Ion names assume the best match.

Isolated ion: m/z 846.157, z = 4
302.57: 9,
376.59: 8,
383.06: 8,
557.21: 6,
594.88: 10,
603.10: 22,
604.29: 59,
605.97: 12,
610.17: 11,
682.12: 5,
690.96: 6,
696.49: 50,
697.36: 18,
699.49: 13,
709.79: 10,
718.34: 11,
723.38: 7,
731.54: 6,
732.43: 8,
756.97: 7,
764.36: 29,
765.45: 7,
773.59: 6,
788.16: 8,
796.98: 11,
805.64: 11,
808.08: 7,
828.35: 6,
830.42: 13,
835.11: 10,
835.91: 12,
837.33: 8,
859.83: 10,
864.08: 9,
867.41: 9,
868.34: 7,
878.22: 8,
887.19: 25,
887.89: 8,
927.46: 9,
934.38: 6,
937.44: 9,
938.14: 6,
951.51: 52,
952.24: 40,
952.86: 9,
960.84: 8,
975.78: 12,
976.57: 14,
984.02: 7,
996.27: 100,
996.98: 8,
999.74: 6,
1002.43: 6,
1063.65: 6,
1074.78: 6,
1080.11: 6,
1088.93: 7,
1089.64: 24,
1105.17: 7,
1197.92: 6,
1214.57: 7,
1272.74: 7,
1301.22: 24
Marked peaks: y3 +PMK(+229.16) 604.29 | y3²⁺ 302.57 | y4 +C(+57.02) 764.36 | y10²⁺ 696.49 | y14²⁺ 937.44 | b4 718.34 | b13²⁺ 887.19 | b15²⁺ +FA 996.27 | b16²⁺ +W 1088.93 | b14-H2O²⁺ 951.51 | b16-H2O²⁺ 1080.11 | b19-H2O²⁺ 1214.57 | y12²⁺ or b5 805.64 | y4 13C 765.45
Assignment: (+229.16)-PMFISAVEDC(+57.02)EYTFAWPTATAC(+57.02)PMK(+229.16)
Confidence: 0.99
Chemical formula: C147[13C]8H231N31[15N]2O43S4; Matched intensity: 44%; Cleavages seen: 7 of 24; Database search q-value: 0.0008; Protein's organism: Homo sapiens; Order not shown by the fragments: P1-I4, S5-E11, Y12-T13, F14-A15, P17-A21, P23-K25

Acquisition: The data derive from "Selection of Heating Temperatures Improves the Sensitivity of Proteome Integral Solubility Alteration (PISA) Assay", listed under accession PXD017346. The sample was sourced from Homo sapiens. The study evaluates how the choice of heating temperatures affects the sensitivity of the proteome integral solubility alteration (PISA) thermal shift assay. Human cell line lysate was treated with a ligand (here 10 mM NAD) or control, heated at selected temperatures (52 and 54 °C), and the soluble fractions were compared by TMT-based quantitative proteomics. Digested with trypsin. Spectra were recorded on Orbitrap Fusion using CID fragmentation. Fragment m/z values are accurate only to about 0.5.